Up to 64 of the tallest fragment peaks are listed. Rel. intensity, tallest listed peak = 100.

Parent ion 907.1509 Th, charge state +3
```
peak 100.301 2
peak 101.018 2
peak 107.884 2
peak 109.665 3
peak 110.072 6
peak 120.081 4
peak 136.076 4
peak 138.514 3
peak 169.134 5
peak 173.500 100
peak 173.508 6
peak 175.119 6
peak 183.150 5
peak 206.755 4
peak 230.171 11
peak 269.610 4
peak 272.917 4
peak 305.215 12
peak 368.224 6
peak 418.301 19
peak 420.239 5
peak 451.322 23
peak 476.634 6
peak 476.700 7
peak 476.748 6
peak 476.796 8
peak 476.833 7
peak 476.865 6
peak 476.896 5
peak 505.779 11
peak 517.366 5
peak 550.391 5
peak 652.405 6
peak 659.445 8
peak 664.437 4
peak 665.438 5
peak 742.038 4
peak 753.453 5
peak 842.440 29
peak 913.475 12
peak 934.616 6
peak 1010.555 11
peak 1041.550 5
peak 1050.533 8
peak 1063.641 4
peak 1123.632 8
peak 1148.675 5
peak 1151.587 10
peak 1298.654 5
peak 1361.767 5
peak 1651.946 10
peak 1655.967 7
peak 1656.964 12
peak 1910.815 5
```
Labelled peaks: 175.119 (y1+); 842.440 (y8+); 913.475 (y9+); 1050.533 (y10+); 1151.587 (y11+); 1298.654 (y12+); 652.405 (b3+); 753.453 (b4+); 1010.555 (b6+); 1123.632 (b7+); 110.072 (H immonium); 120.081 (F immonium); 305.215 (cleaved tag)
ID: [TMTpro]-VFTTQELVQAFTHAPAALEADR
Estimated probability: 0.90
Modified residues: a TMTpro tag on the N-terminus | Chemical formula: C116[13C]7H192N30[15N]2O37 | Calculated mass: 2718.4302 Da | Explained intensity: 26% | Bond coverage: 10 of 21 | Protein match: Activator of 90 kDa heat shock protein ATPase homolog 1 (Ahsa1, Q8BK64) | Protein positions: 225-246 | Species: Mus musculus | Order not shown by the fragments: V1-T3, Q5-E6, V8-A10, P15-D21

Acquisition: The material is from Mus musculus. The proteins underwent trypsin digestion. Recorded with HCD fragmentation (instrument: Orbitrap Fusion).